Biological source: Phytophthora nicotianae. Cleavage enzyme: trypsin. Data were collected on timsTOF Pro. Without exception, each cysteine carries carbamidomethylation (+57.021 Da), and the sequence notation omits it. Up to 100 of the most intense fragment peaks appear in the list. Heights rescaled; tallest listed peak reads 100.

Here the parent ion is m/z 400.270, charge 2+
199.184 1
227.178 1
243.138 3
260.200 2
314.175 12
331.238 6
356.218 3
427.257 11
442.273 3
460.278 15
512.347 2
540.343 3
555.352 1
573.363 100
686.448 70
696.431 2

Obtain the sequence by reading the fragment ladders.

The precursor ion at m/z 400.270 carries charge 2+, so its neutral mass is 798.525 Da.

y ladder, read from the C-terminal end, beginning with water plus a proton (19.018):
y2 260.200: +241.182 = tentatively K + L/I, order unknown
y3 331.238: +71.038 = A
y4 460.278: +129.040 = E
y5 573.363: +113.085 = L/I
y6 686.448: +113.085 = L/I
Last y -> MH+ (whole peptide): 113.08 = L/I

b series, read from the N-terminus, beginning at a proton (1.007):
b2 227.178: +226.171 = tentatively L/I + L/I
b ion 540.343: +313.165 = a gap, not read here
Step from the last b ion to MH+ less water: 241.18 = tentatively K + L/I, order unknown

These singly charged ions give only part of the sequence: LLLEA<gap 241.182>. L stands for leucine or isoleucine, which have the same mass.

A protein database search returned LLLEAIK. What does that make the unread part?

241.182 Da is IK, whose residues add up to 241.179.
Total: 798.521 Da calculated, 798.525 Da from the precursor.

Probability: 98%
Annotated peaks:
a2: 199.184
b2: 227.178
internal LE: 243.138
y2: 260.200
internal LEA: 314.175
y3: 331.238
internal LLE: 356.218
internal LLEA: 427.257
y4-H2O: 442.273
y4: 460.278
a5: 512.347
b5: 540.343
y5-H2O: 555.352
y5: 573.363
y6: 686.448